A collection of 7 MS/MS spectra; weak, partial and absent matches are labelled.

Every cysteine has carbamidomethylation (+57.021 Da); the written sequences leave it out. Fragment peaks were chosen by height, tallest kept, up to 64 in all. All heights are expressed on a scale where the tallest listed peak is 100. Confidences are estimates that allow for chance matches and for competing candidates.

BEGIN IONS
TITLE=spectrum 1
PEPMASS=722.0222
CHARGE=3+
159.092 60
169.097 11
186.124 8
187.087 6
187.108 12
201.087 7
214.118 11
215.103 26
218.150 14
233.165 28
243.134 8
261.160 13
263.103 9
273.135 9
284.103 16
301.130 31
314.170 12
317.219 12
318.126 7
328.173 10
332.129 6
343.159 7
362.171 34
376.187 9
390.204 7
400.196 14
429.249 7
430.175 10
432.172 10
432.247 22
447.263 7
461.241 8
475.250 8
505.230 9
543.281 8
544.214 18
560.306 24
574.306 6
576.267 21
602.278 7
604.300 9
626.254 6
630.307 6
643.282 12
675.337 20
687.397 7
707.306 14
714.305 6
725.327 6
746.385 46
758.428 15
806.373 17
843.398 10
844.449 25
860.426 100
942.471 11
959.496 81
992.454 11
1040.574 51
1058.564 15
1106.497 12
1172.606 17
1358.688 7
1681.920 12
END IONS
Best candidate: VDFIEAMWNVVNWQDVAK
Estimated confidence: firm, 99%
Organism: Streptomyces rimosus
Order not shown by the fragments: V1-D2, I4-E5, A17-K18
Interpreted peaks: 860.426 is y7 | 959.496 is y8 | 159.092 is imm. W | 746.385 is y6 | 362.171 is b3 | 301.130 is internal-WN | 233.165 is internal-FI-CO | 215.103 is b2 | 560.306 is y5 | 432.247 is y4 | 675.337 is b6 | 544.214 is internal-NWQD | 1172.606 is y10 | 806.373 is b7 | 1058.564 is y9 | 218.150 is y2 | 400.196 is internal-WNV | 261.160 is internal-FI | 1106.497 is b9 | 317.219 is y3 | 187.108 is a2 | 314.170 is internal-IEA | 992.454 is b8 | 942.471 is y8-NH3 | 214.118 is internal-NV | 843.398 is y7-NH3 | 432.172 is internal-MWN | 430.175 is internal-WQD | 263.103 is internal-DF | 273.135 is internal-WN-CO | 604.300 is b5 | 376.187 is internal-DFI | 505.230 is internal-DFIE | 186.124 is internal-NV-CO | 543.281 is y5-NH3 | 461.241 is internal-FIEA | 243.134 is internal-IE | 343.159 is internal-QDV | 1358.688 is y11 | 201.087 is internal-EA | 390.204 is internal-FIE | 318.126 is internal-MW | 332.129 is internal-EAM

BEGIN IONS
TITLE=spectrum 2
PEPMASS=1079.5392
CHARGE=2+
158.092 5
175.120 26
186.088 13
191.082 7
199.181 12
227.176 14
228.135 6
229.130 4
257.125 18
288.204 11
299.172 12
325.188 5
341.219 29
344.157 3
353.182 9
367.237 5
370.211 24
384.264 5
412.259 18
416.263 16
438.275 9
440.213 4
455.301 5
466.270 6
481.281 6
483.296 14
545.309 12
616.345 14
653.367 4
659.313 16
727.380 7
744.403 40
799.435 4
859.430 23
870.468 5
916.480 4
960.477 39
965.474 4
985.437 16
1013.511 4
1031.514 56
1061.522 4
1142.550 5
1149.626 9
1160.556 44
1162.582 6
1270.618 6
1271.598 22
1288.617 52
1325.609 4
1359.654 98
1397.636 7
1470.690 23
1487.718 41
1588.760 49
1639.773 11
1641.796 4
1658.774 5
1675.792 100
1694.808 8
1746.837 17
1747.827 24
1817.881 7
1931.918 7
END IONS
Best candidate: LLNAASTQAQEATDQAEQLR
Estimated confidence: firm, 99%
Organism: Streptomyces rimosus
Order not shown by the fragments: none
Interpreted peaks: 1675.792 is y15 | 1359.654 is y12 | 1031.514 is y9 | 1288.617 is y11 | 1588.760 is y14 | 1160.556 is y10 | 1487.718 is y13 | 744.403 is y6 | 960.477 is y8 | 341.219 is b3 | 175.120 is y1 | 1747.827 is y16 13C | 370.211 is internal-LNAA | 859.430 is y7 | 1470.690 is y13-NH3 | 1271.598 is y11-NH3 | 412.259 is b4 | 257.125 is internal-NAA | 1746.837 is y16 | 416.263 is y3 | 483.296 is b5 | 616.345 is y5 | 227.176 is b2 | 186.088 is internal-NA | 199.181 is a2 | 299.172 is internal-LNA | 545.309 is y4 | 288.204 is y2 | 1817.881 is y17 | 1931.918 is y18 | 727.380 is y6-NH3 | 466.270 is b5-NH3 | 1270.618 is y11-H2O | 228.135 is internal-LN | 1658.774 is y15-NH3 | 158.092 is y1-NH3 | 870.468 is b9 | 455.301 is a5 | 1142.550 is y10-H2O | 384.264 is a4 | 799.435 is b8 | 1013.511 is y9-H2O | 653.367 is b7-H2O | 344.157 is internal-NAAS

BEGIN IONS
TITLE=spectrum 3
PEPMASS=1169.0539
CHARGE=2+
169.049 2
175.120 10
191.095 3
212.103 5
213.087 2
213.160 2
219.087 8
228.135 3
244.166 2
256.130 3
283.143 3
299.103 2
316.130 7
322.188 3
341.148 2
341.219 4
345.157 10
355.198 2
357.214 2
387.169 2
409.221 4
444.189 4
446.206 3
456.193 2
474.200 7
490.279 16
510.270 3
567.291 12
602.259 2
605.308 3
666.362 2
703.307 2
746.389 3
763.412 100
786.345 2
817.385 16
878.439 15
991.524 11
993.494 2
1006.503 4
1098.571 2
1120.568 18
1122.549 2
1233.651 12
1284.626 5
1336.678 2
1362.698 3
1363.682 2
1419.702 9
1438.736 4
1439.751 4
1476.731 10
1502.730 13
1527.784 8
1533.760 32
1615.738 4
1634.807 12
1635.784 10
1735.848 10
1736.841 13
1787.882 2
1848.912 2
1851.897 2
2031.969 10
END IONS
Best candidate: SAWEQTTGGGEIELDPVGTSFR
Estimated confidence: firm, 99%
Organism: Streptomyces rimosus
Order not shown by the fragments: S1-W3
Interpreted peaks: 763.412 is y7 | 1533.760 is y15 | 1120.568 is y10 | 878.439 is y8 | 1736.841 is y17 13C | 567.291 is y5 | 1634.807 is y16 | 1233.651 is y11 | 991.524 is y9 | 1476.731 is y14 | 1735.848 is y17 | 175.120 is y1 | 345.157 is b3 | 316.130 is internal-WE | 474.200 is b4 | 444.189 is internal-WEQ | 409.221 is y3 | 446.206 is a4 | 746.389 is y7-NH3 | 510.270 is y4 | 322.188 is y2 | 1362.698 is y12 | 602.259 is b5 | 703.307 is b6 | 786.345 is b7-H2O | 355.198 is internal-PVGT | 387.169 is internal-AWE | 456.193 is b4-H2O | 213.087 is internal-DP | 666.362 is y6

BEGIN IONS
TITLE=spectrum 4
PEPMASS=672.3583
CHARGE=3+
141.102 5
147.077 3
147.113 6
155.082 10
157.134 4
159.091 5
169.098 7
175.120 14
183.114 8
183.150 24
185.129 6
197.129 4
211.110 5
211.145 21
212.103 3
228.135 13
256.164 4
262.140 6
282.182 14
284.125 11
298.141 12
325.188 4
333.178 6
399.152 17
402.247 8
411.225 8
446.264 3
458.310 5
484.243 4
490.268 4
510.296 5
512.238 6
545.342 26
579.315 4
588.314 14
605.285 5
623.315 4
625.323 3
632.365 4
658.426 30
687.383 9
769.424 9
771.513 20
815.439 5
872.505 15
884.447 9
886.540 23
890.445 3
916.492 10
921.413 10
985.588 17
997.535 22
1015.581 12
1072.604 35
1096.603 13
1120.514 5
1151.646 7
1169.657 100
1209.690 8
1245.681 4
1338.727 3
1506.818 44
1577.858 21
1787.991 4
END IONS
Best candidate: IAIAALATGLAQGCVDESVR
Estimated confidence: good, 90%
Organism: Streptomyces rimosus
Order not shown by the fragments: I1-A2, I3-L10, A11-Q12, G13-V15, E17-V19
Interpreted peaks: 175.120 is y1 | 921.413 is y8 | 185.129 is b2 | 1120.514 is y10 | 605.285 is y5 | 157.134 is a2 | 490.268 is y4

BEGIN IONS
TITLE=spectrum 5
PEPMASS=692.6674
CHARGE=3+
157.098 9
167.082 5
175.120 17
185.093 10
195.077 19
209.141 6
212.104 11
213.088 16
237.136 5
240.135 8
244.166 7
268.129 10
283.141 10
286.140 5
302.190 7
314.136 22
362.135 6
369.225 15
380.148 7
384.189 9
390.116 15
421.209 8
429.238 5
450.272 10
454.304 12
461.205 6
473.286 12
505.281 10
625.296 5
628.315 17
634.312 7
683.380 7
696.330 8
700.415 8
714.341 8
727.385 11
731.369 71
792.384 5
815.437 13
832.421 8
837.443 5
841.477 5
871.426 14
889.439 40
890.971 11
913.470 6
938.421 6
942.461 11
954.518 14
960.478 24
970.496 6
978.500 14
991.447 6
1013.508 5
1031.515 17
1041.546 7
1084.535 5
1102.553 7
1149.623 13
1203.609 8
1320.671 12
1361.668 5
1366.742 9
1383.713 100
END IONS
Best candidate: (ac)-STTPNATSATAAAGTPETGTAR
Estimated confidence: firm, 99%
Organism: Streptomyces rimosus
Order not shown by the fragments: S1-T7, S8-A9, T18-A21
Interpreted peaks: 731.369 is y7 | 889.439 is y9 | 960.478 is y10 | 314.136 is b3-H2O | 1031.515 is y11 | 175.120 is y1 | 213.088 is b2-H2O | 871.426 is y9-H2O | 942.461 is y10-H2O | 283.141 is internal-PNA | 505.281 is y5 | 384.189 is internal-TPNA | 1203.609 is y13 | 714.341 is y7-NH3 | 832.421 is y8 | 1102.553 is y12 | 634.312 is y6 | 1013.508 is y11-H2O | 1084.535 is y12-H2O | 1361.668 is y15

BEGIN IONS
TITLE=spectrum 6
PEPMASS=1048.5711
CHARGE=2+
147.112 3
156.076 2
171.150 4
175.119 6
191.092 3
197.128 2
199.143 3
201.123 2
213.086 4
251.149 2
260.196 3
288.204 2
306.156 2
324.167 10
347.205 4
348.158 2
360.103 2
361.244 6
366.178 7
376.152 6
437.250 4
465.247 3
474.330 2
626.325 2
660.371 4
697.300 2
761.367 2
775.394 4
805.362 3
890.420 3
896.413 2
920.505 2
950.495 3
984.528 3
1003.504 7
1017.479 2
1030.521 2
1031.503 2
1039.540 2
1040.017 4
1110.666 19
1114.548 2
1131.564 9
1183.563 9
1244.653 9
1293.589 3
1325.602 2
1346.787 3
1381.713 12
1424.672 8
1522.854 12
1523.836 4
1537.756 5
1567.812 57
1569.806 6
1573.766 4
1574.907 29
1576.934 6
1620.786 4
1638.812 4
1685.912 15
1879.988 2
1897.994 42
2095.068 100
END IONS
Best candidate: VVPDYPSHKEELEVITLK
Estimated confidence: good, 90%
Organism: Streptomyces rimosus
Order not shown by the fragments: P3-D4, P6-V14
Interpreted peaks: 1897.994 is y16 | 1685.912 is y14 | 1522.854 is y13 | 361.244 is y3 | 171.150 is a2 | 260.196 is y2 | 199.143 is b2 | 147.112 is y1 | 1879.988 is y16-H2O | 474.330 is y4

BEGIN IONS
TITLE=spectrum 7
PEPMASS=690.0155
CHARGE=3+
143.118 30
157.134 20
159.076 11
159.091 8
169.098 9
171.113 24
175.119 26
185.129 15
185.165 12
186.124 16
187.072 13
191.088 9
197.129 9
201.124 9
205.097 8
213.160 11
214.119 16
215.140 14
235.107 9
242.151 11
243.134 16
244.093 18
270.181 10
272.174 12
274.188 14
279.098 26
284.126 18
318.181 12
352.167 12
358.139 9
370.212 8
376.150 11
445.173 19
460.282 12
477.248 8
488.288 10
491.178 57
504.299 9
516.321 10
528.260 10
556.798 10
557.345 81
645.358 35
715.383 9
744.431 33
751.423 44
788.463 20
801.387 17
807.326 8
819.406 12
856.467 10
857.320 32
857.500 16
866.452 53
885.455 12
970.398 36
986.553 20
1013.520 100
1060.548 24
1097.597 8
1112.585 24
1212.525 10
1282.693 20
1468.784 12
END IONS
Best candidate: AIGQGYATGLAGIATDYGVNVG
Estimated confidence: tentative, 60%
Interpreted peaks: 1060.548 is b12 | 157.134 is a2 | 801.387 is b9-H2O | 185.129 is b2 | 819.406 is b9 | 242.151 is b3 | 370.212 is b4

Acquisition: The sample was obtained from Streptomyces rimosus subsp. rimosus. Proteins were proteolysed with trypsin. The measurements were made on Q Exactive HF. The peak lists were processed by MaxQuant, which moves fragments of known charge to their 1+ m/z.